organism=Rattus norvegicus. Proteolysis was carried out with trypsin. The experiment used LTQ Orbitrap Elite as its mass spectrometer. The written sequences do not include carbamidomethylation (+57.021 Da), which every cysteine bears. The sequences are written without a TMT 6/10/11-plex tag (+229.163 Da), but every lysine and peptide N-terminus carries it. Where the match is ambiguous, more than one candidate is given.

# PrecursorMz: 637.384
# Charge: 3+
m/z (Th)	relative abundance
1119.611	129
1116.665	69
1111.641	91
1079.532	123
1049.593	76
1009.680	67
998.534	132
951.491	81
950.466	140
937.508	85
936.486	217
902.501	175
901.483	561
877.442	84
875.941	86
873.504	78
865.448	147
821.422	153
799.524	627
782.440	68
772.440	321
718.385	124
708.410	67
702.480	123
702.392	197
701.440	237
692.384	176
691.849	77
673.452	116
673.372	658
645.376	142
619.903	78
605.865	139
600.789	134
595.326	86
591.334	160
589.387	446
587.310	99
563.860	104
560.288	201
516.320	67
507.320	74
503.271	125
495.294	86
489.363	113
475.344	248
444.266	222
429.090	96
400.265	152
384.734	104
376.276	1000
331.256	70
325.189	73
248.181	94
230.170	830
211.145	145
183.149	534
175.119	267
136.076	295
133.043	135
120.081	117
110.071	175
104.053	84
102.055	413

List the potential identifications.
TGDGIVEPIPLNVK, probability 0.99

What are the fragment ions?
y1 376.276; tag ion 230.170; b5 673.372; y5 799.524; b7 901.483; y3 589.387; immonium E 102.055; b6 772.440; y2 475.344; b4 560.288; y5(2+) 400.265; a5 645.376; b8 998.534; b3 503.271; internal-PLN 325.189

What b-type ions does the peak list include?
b3, b4, b5, b6, b7 and b8.

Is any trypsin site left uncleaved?
None present.

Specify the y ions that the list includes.
y1, y2, y3 and y5.

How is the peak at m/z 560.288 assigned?
Identity of m/z 560.288: b4 - the first 4 residues (TGDG), charge 1+.